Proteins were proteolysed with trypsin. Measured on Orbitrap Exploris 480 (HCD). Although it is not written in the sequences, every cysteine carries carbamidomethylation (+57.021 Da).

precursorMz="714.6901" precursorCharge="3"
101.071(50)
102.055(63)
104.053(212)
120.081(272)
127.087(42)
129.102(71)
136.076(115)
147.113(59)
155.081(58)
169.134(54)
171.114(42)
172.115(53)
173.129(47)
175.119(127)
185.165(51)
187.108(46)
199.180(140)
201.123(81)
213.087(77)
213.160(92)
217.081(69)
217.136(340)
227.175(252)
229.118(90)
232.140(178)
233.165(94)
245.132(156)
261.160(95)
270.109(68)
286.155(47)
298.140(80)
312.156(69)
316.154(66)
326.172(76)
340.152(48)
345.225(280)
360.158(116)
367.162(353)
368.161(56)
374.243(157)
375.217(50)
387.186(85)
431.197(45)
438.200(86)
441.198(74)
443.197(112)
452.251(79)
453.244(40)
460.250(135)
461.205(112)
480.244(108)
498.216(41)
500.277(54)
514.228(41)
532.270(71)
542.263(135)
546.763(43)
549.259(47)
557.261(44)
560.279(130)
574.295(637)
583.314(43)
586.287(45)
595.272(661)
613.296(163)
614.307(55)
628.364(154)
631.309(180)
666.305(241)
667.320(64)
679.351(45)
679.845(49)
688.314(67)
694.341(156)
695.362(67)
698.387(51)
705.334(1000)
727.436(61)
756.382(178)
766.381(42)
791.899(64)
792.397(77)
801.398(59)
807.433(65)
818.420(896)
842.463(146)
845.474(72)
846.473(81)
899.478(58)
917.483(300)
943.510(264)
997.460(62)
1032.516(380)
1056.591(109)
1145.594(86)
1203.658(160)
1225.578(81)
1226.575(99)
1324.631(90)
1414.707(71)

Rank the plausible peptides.
1. MLDTVAPGPDIDVLMNDIGR	99%

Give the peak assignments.
- imm. M, 104.053
- int PG-CO, 127.087
- int PG, 155.081
- int VA, 171.114
- int TV-CO, 173.129
- y_1, 175.119
- int VL-CO, 185.165
- int TV, 201.123
- int PD, 213.087
- int VL, 213.160
- int DT, 217.081
- a_2, 217.136
- int LD, 229.118
- y_2, 232.140
- b_2, 245.132
- int GPD, 270.109
- int PDI, 326.172
- y_3, 345.225
- b_3, 360.158
- int PGPD, 367.162
- int DTVA, 387.186
- int PDID, 441.198
- b_4-H2O, 443.197
- y_4, 460.250
- b_4, 461.205
- int PGPDI, 480.244
- b_5-H2O, 542.263
- y_5-NH3, 557.261
- b_5, 560.279
- y_5, 574.295
- int PGPDID, 595.272
- b_6-H2O, 613.296
- b_6, 631.309
- y_12^2, 679.351
- y_6-NH3, 688.314
- y_6, 705.334
- y_14^2, 756.382
- y_15^2, 791.899
- y_15^2 isotope, 792.397
- y_7-NH3, 801.398
- y_7, 818.420
- y_8-H2O, 899.478
- y_8, 917.483
- b_10, 997.460
- y_9, 1032.516
- y_10, 1145.594
- b_12, 1225.578
- b_12 isotope, 1226.575
- b_13, 1324.631
- y_13, 1414.707

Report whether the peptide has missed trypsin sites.
Zero.

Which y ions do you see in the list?
y1, y2, y3, y4, y5, y6, y7, y8, y9, y10, y12, y13, y14 and y15.

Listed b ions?
b2, b3, b4, b5, b6, b10, b12 and b13.